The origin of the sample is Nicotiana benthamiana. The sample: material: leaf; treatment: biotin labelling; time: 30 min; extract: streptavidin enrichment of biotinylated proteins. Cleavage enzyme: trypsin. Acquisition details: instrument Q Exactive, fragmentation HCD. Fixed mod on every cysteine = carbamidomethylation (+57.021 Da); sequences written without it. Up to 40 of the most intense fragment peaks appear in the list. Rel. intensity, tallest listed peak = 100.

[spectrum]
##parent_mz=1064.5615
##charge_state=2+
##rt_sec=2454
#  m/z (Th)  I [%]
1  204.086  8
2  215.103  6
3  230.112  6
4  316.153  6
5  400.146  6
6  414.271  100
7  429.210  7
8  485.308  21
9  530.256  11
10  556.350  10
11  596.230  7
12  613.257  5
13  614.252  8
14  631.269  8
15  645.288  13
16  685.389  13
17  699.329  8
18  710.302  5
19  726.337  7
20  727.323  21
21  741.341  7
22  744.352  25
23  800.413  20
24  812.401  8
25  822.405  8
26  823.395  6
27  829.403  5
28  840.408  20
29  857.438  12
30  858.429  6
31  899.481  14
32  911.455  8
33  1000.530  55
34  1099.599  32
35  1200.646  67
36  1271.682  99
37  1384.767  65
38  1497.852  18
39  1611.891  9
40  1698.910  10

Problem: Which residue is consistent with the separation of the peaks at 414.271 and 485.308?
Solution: It works out to 71.037, which fits alanine (A) (residue mass 71.037).

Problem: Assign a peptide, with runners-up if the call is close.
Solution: VDTNSNLLATVTVDEAAPGLK (99%)

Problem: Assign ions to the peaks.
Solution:
  215.103 b2
  316.153 b3
  414.271 y4
  429.210 int. NSNL
  485.308 y5
  556.350 y6
  613.257 b6-H2O
  631.269 b6
  685.389 y7
  726.337 b7-H2O
  727.323 b7-NH3
  744.352 b7
  800.413 y8
  840.408 b8-NH3
  857.438 b8
  899.481 y9
  1000.530 y10
  1099.599 y11
  1200.646 y12
  1271.682 y13
  1384.767 y14
  1497.852 y15
  1611.891 y16